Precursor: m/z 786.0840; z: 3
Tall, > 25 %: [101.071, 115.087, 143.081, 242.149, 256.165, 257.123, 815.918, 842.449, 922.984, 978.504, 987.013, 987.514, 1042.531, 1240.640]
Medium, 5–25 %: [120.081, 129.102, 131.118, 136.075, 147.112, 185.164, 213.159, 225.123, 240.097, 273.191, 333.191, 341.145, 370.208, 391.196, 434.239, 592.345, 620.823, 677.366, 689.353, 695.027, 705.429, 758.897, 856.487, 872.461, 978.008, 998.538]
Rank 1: (+43.01)-VLQQTLNYINQGVSHALTWK
Confidence in the match: almost certain
Molecular formula: C106H166N30O31
Monoisotopic mass: 2355.2335 Da
Mass error: -1.4 ppm
Cleavages seen: 14 of 19
Protein: Importin-7 (IPO7, O95373)
Neutral mass: 2355.230 Da
Peaks accounted for: b1 143.081, int LQ 242.149, a1 115.087, b2 256.165, y17²⁺ M+1 987.514, y17-NH3²⁺ 978.504, y16²⁺ 922.984, y14²⁺ 815.918, immonium Q 101.071, y11 1240.640, y17²⁺ 987.013, y7 842.449, y18-NH3²⁺ 1042.531, int QQ 257.123, y9 998.538, y3 434.239, y1 147.112, y15²⁺ 872.461, y2 333.191, y12²⁺ 677.366, y13²⁺ 758.897, int LQQ 370.208, y11²⁺ 620.823, y1-H2O 129.102, y17-H2O²⁺ 978.008, int LNY 391.196, immonium Y 136.075

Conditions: The sample material stems from Homo sapiens. The sample: material: cell line; strain: 59M. The peptides come from proteins digested with trypsin. Fragmentation by HCD.